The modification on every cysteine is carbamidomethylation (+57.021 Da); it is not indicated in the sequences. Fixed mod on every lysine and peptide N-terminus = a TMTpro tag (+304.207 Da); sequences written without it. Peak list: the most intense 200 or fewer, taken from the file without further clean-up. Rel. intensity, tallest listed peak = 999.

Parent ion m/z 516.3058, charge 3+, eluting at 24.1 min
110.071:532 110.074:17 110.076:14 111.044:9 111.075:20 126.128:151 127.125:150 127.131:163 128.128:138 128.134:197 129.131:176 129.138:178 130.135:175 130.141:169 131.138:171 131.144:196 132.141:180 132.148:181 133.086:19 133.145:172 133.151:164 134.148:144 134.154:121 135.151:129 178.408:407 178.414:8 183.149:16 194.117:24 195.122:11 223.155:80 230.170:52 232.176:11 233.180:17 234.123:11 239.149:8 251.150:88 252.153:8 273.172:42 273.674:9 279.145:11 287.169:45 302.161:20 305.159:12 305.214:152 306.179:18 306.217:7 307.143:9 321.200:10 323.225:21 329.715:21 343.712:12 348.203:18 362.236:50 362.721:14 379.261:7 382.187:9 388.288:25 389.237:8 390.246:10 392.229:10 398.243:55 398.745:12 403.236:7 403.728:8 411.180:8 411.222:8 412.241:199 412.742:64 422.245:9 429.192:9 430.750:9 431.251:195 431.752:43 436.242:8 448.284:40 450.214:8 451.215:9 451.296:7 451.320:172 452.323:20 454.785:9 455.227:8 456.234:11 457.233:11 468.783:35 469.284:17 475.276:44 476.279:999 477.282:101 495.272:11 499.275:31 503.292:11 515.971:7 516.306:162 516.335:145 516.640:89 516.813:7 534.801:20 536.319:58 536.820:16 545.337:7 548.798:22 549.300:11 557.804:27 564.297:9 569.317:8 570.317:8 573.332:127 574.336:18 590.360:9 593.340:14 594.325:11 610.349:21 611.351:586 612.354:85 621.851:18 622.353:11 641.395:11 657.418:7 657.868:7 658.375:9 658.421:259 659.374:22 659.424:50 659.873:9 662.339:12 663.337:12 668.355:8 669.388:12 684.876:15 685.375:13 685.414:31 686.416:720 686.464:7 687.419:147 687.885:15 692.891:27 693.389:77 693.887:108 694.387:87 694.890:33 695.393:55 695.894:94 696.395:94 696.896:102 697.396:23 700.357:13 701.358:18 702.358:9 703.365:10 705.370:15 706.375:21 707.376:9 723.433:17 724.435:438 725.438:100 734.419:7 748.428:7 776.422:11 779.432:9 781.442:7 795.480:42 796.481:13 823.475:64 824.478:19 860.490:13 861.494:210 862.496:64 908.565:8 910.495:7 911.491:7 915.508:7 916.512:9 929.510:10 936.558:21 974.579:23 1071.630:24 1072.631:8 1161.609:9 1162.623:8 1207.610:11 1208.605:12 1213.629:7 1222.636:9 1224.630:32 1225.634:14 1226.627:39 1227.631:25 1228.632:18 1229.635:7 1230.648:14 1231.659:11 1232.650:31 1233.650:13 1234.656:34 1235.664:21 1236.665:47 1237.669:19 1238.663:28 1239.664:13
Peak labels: imm H = 110.071, reporter = 126.128, reporter = 127.125, reporter = 127.131, reporter = 128.128, reporter = 128.134, reporter = 129.131, reporter = 129.138, reporter = 130.135, reporter = 130.141, reporter = 131.138, reporter = 131.144, reporter = 132.141, reporter = 132.148, reporter = 133.145, reporter = 133.151, reporter = 134.148, reporter = 134.154, reporter = 135.151, int(LH-28) = 223.155, int(LH) = 251.150, int(LH) M+1 = 252.153, cleaved tag = 305.214, y2^2 = 306.179, cleaved tag M+1 = 306.217, int(PLH) = 348.203, b1 = 362.236, y3^2 = 362.721, b5-18^2 = 403.236, b5-17^2 = 403.728, int(HLC) = 411.180, b5^2 = 412.241, b5^2 M+1 = 412.742, y4^2 = 431.251, y4^2 M+1 = 431.752, a2 = 448.284, y1 = 451.320, y1 M+1 = 452.323, b6^2 = 468.783, b6^2 M+1 = 469.284, b2 = 476.279, b2 M+1 = 477.282, prec^3 = 516.306, prec^3 M+1 = 516.640, y6^2 = 536.319, y6^2 M+1 = 536.820, a3 = 545.337, b7^2 = 548.798, b7^2 M+1 = 549.300, b3 = 573.332, b3 M+1 = 574.336, y7^2 = 593.340, y2-17 = 594.325, y2 = 611.351, y2 M+1 = 612.354, a4 = 658.421, a4 M+1 = 659.424, b4-17 = 669.388, b4 = 686.416, b4 M+1 = 687.419, y3 = 724.435, y3 M+1 = 725.438, a5 = 795.480, a5 M+1 = 796.481, b5 = 823.475, b5 M+1 = 824.478, y4 = 861.494, y4 M+1 = 862.496, a6 = 908.565, b6 = 936.558, y5 = 974.579, y6 = 1071.630, y6 M+1 = 1072.631
First choice: GNPLHLCK
Estimated probability: 99%
Could also be: -
Elemental formula: C56[13C]14H117N15[15N]4O17S; Intensity explained: 76%; Backbone bonds with an ion: 7 of 7; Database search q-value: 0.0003; Taxon: Homo sapiens; Observed mass: 1545.896 Da; Order taken from the database: none

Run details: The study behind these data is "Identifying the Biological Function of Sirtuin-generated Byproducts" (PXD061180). Species: Homo sapiens. The study asks whether O-acetyl-ADP-ribose, a byproduct of sirtuin deacetylation, and related metabolites bind proteins. HCT116 cell lysates were treated with water or each metabolite, heated over a temperature gradient, and the soluble proteome was quantified in one TMTpro multiplex using a proteome integral solubility (PISA) assay. The runs are basic reversed-phase fractions of that single multiplex. Recorded for this sample: strain: HCT116; material: cell lysate; extract: soluble fraction after 48-58 °C heat gradient; multiplexed treatments: water control, O-acetyl-ADP-ribose, ADP-ribose, nicotinamide, NAD, AMP (1 mM each). Proteins were proteolysed with trypsin. Fragmentation was carried out by HCD, with Orbitrap Fusion Lumos as the instrument.